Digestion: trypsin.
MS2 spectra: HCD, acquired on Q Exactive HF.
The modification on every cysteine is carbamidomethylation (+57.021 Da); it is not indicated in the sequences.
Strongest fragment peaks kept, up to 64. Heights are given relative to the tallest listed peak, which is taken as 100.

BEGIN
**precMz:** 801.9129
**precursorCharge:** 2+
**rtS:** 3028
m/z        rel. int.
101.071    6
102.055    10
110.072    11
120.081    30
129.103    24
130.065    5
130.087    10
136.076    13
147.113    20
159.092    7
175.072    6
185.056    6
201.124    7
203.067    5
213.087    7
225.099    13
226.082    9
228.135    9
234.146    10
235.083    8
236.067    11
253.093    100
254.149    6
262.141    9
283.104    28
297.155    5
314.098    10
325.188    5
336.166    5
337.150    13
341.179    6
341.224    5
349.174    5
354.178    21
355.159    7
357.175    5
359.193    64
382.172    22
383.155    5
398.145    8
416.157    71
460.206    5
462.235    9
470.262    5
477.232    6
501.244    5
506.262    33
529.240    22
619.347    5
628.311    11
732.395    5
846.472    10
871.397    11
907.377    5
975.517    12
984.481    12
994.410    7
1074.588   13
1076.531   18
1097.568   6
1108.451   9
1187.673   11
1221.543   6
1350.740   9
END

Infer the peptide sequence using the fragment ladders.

The precursor at m/z 801.9129, charge 2+, has a neutral mass of 1601.811 Da.

Reading the y ions from the C-terminus, with water plus a proton (19.018) as the start:
y1 147.113: +128.095 = K
y2 262.141: +115.028 = D
y3 359.193: +97.052 = P
y4 506.262: +147.069 = F
y5 619.347: +113.085 = L/I
y? 846.472: +227.125 = a gap that could be A + R, or L/I + N, or Q + V
y? 975.517: +129.045 = E
y? 1074.588: +99.071 = V
y? 1187.673: +113.085 = L/I
y? 1350.740: +163.067 = Y
From the last y ion to the whole peptide (MH+): 252.08 = a gap that could be D + H

The b series goes from the N-terminus, and its starting value is a proton (1.007):
b2 253.093: +252.086 = a gap that could be D + H
b3 416.157: +163.064 = Y
b4 529.240: +113.083 = L/I
b5 628.311: +99.071 = V
b? 871.397: +243.086 = a gap that could be D + Q, or E + N, or G + W
b? 984.481: +113.084 = L/I
b? 1097.568: +113.087 = L/I

Between the cleavages of b 871.397 and y 846.472, by the precursor mass: 114.04 = a mass that would fit N, or G + G

Combined: <gap 252.086>YLVE<gap 114.04>LLFPDK. These steps give only the mass of each gap. L = Leu or Ile.

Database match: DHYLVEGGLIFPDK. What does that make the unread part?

DH weighs 252.086, for the gap of 252.086.
GG weighs 114.043, for the gap of 114.04.
Calculated mass 1601.809 Da; observed 1601.811 Da.

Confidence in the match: almost certain, 99%
Fragment annotation:
253.09	b2
416.16	b3
359.19	y3
506.26	y4
120.08	imm(F)
129.10	y1-H2O
529.24	b4
147.11	y1
225.10	a2
136.08	imm(Y)
1074.59	y10
984.48	b9
975.52	y9
871.40	b8
1187.67	y11
110.07	imm(H)
628.31	b5
102.06	imm(E)
130.09	y1-NH3
846.47	y8
1350.74	y12
228.14	GGL internal
262.14	y2
398.15	b3-H2O
235.08	b2-H2O
213.09	PD internal
341.18	y3-H2O
1097.57	b10
619.35	y5
357.18	EGGL internal
501.24	a4